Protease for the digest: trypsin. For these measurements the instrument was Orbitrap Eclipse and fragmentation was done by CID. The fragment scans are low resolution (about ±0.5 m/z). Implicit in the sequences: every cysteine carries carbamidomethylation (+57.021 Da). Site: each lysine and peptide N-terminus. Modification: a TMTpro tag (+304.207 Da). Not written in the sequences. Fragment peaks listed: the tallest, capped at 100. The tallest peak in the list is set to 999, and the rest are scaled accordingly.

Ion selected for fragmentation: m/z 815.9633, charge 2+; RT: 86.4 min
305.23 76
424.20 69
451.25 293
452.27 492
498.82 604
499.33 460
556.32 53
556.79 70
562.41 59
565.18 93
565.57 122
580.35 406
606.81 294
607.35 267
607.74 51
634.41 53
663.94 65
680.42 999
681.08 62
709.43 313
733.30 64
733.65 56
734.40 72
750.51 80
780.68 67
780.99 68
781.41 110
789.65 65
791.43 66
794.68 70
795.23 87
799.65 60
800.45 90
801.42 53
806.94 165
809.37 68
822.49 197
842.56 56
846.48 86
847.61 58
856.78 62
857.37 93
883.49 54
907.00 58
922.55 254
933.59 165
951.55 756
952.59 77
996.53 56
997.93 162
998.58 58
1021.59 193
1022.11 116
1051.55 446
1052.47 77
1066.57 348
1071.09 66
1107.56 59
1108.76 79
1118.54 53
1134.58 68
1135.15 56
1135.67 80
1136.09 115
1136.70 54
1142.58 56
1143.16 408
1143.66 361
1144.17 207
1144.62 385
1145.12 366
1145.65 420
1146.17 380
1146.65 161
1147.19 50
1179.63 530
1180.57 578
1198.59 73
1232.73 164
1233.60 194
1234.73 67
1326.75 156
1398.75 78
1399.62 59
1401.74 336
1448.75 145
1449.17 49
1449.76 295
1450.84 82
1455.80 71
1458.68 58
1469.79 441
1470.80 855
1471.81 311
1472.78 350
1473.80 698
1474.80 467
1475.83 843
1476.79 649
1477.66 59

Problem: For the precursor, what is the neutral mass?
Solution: 1629.912 Da = 2 × (m/z − 1.00728).

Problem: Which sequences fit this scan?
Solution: {"FLDELEEK": "99%"}

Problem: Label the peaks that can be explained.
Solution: 424.20 a(1), 451.25 y(1), 452.27 b(1), 562.41 y(2)-18, 580.35 y(2), 680.42 b(3), 709.43 y(3), 781.41 a(4), 791.43 b(4)-18, 806.94 parent-18(2+), 809.37 b(4), 822.49 y(4), 922.55 b(5), 933.59 y(5)-18, 951.55 y(5), 952.59 y(5) isotope, 1051.55 b(6), 1052.47 b(6) isotope, 1066.57 y(6), 1179.63 y(7), 1180.57 b(7)